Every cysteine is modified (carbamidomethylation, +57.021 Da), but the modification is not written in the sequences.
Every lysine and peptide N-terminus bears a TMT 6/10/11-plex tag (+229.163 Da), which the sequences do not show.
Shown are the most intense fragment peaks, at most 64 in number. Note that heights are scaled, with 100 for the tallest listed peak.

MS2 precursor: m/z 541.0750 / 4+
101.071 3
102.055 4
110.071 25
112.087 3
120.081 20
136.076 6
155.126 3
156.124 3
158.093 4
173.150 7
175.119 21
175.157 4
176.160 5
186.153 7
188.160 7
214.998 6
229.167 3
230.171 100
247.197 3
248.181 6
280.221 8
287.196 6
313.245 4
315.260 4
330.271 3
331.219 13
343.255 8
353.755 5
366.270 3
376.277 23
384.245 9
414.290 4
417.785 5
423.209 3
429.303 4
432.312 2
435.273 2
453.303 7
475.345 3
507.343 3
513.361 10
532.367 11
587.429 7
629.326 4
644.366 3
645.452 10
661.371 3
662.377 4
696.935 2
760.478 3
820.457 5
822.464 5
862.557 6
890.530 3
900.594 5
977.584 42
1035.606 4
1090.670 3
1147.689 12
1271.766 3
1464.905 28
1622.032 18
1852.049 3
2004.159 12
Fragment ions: 102.055 -> imm(E), 112.087 -> imm(R-NH3), 158.093 -> y1-NH3, 175.119 -> y1, 230.171 -> tag ion, 315.260 -> a1, 343.255 -> b1, 414.290 -> b2, 507.343 -> b5^2, 890.530 -> y6, 900.594 -> b4, 1271.766 -> b7
Candidate sequences:
- LAKELEEAKASER (fairly confident)
PTMs: only the fixed ones
Monoisotopic mass: 2160.2723 Da
Matched intensity: 28%
Bonds covered: 6 of 12
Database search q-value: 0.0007
Protein match: Centrosomal protein CCDC61 (CCDC61, Q9Y6R9)
Residues: 251-263
Measured neutral mass: 2160.271 Da

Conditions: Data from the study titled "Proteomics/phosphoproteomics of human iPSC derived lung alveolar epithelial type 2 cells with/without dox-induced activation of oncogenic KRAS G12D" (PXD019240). Taxon: Homo sapiens. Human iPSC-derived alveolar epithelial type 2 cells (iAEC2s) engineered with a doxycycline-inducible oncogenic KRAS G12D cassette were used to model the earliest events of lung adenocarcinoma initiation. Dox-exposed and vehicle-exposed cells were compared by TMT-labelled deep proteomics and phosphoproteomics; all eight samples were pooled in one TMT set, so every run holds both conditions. The sample: strain: iPSC line with NKX2-1 GFP and SFTPC tdTomato reporters; material: iPSC-derived alveolar epithelial type 2 cells; genotype: doxycycline-inducible KRAS G12D in AAVS1; extract: whole proteome; tmt mix: doxycycline vs vehicle. The proteins were cleaved with trypsin. These spectra were measured on Q Exactive HF-X. Charge deconvolution was applied to those fragments whose charge was readable.